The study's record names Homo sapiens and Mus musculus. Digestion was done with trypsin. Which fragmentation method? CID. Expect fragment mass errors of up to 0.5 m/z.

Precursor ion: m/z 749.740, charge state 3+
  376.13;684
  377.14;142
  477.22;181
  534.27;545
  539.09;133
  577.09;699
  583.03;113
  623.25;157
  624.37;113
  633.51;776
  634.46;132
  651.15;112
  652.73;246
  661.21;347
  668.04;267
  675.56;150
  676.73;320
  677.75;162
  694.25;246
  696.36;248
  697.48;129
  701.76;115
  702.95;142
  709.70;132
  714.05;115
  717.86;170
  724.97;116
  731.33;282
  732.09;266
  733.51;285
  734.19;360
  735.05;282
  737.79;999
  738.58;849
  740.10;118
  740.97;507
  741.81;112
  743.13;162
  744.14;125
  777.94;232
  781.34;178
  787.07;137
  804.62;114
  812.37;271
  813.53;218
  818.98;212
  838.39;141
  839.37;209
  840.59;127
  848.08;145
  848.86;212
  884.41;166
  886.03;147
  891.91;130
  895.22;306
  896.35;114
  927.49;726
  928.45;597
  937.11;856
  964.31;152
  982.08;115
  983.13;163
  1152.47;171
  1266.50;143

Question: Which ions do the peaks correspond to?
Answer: 376.13 = y1 +K(tmt) | 477.22 = y2 +T | 534.27 = y3 +G | 694.25 = y4 +C(cam) | 781.34 = y5 +S | 838.39 = y6 +G | 895.22 = y7 +G | 661.21 = y12++ | 812.37 = b5 | 1152.47 = b9 | 577.09 = b9++ | 633.51 = b10++ +L | 676.73 = b11++ +S | 734.19 = b13++ +GG | 886.03 = b16++ +SC(cam)G | 964.31 = y8-H2O | 724.97 = b13-H2O++ | 696.36 = b12-H2O++ or b4-NH3 | 927.49 = b6 or b17-H2O++ | 377.14 = y1 iso1 | 896.35 = y7 iso1

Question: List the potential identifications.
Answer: (tmt)-ELLQVDPGALSGGSC(cam)GTK(tmt)
Est. probability: 0.99